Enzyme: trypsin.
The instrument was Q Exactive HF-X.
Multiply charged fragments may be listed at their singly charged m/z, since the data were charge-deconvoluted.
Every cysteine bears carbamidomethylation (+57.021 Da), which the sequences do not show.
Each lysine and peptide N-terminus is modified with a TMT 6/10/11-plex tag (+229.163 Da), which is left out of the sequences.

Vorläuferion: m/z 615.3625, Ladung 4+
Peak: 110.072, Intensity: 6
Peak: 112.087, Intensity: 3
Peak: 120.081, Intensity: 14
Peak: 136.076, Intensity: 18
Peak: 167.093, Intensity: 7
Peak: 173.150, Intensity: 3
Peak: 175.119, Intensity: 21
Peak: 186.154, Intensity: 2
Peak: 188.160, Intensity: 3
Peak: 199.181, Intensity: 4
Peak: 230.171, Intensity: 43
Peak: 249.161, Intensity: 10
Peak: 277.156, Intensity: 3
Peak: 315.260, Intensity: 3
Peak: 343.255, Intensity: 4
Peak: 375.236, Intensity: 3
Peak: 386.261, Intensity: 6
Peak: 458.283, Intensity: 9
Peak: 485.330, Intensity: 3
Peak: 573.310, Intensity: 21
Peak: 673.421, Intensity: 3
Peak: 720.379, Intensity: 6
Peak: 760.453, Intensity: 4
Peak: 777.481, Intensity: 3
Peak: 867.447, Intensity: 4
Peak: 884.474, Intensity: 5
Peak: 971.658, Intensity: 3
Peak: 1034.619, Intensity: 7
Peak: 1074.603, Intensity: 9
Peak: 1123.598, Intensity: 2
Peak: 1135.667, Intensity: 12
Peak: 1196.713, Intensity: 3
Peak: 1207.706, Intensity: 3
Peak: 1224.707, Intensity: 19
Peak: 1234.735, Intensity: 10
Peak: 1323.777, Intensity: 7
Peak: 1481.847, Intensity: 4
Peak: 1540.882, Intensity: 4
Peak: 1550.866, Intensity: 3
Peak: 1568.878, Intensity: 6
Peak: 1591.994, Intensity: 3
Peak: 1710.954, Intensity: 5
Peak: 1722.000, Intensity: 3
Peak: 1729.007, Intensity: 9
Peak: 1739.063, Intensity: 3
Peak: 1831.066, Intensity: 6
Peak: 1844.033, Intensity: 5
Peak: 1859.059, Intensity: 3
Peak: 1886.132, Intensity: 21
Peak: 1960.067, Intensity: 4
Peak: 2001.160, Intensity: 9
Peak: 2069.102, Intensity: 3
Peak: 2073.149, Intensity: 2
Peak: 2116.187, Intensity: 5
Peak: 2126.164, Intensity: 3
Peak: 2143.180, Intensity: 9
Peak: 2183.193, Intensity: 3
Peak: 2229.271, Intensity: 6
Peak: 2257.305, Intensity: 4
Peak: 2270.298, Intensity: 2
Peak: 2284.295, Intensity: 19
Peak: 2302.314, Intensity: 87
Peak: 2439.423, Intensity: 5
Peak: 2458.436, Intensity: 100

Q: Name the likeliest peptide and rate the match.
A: LDDFFKVTGSLSSAKR - 99%

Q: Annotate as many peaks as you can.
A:
2458.44,precursor
230.17,tag ion
1886.13,y13
175.12,y1
573.31,b3
1224.71,b6
120.08,immonium F
1135.67,y9
1234.74,y10
458.28,b2
2001.16,y14
1034.62,y8
1323.78,b7
1568.88,b10
720.38,b4
2116.19,y15
867.45,b5
1540.88,a10
343.26,b1
1481.85,b9
760.45,y5-NH3
1550.87,b10-H2O
1591.99,y11
1196.71,a6
315.26,a1
777.48,y5
1739.06,y12
673.42,y4-NH3
112.09,immonium R-NH3

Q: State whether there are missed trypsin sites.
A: 2, on the C-terminal side of K6 and K15.

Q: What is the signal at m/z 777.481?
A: The ion y5 accounts for m/z 777.481: the last 5 residues (SSAKR), charge 1+.

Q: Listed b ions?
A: b1, b2, b3, b4, b5, b6, b7, b9 and b10.